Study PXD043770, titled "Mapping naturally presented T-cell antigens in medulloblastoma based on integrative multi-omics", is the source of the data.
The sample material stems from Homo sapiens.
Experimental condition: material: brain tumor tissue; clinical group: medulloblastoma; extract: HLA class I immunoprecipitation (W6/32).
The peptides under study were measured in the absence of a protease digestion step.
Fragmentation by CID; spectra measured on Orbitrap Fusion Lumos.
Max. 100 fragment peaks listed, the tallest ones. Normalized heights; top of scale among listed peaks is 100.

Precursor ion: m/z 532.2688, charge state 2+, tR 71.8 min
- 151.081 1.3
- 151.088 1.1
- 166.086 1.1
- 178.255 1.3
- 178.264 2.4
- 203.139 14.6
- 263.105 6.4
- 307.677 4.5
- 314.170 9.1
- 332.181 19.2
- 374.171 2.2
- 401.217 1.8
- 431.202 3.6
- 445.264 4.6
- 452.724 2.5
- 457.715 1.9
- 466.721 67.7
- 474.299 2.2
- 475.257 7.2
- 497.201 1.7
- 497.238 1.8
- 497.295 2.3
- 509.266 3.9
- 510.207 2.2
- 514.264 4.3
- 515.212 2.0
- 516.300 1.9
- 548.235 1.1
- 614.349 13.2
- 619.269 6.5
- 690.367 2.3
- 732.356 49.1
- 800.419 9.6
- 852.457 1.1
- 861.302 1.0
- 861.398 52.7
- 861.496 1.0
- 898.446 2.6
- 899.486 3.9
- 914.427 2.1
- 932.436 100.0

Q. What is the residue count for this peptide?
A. It contains 10 residues.

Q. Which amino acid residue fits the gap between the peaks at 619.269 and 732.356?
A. Measured gap 113.087 versus residue mass 113.084: a match to leucine or isoleucine (L/I).

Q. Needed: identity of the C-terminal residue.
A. Residue: leucine or isoleucine (L/I).

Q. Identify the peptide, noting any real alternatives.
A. FPESSAIEAL
Assignment confidence: 0.99

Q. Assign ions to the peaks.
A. y2 = 203.139, y3-H2O = 314.170, y3 = 332.181, b3 = 374.171, y4 = 445.264, y5 = 516.300, b5 = 548.235, b6 = 619.269, y7 = 690.367, b7 = 732.356, b8 = 861.398, y9-H2O = 898.446, b9-H2O = 914.427, b9 = 932.436

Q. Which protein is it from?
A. Protein SON (SON, P18583), residues 328 to 337.